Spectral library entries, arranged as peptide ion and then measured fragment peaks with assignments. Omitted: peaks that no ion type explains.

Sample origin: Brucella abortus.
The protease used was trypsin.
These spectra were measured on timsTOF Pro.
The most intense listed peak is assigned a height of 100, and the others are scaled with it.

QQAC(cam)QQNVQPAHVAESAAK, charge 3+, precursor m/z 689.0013
Peak: 240.098, Intensity: 30 = b2-NH3
Peak: 289.187, Intensity: 15 = y3
Peak: 406.719, Intensity: 36 = y8++
Peak: 490.759, Intensity: 66 = y10++
Peak: 545.786, Intensity: 27 = y11-H2O++
Peak: 546.286, Intensity: 33 = y11-H2O++ M+1
Peak: 576.300, Intensity: 27 = y6
Peak: 603.635, Intensity: 16 = y17+++
Peak: 604.328, Intensity: 31 = y12++
Peak: 675.369, Intensity: 16 = y7
Peak: 780.407, Intensity: 17 = y15-H2O++
Peak: 780.902, Intensity: 37 = y15-NH3++
Peak: 812.434, Intensity: 14 = y8
Peak: 939.410, Intensity: 56 = b8-H2O
Peak: 980.520, Intensity: 36 = y10
Peak: 1449.751, Intensity: 39 = y14
Peak: 1577.813, Intensity: 73 = y15
Peak: 1737.839, Intensity: 100 = y16
Peak: 1808.880, Intensity: 63 = y17
Probability correct: 99%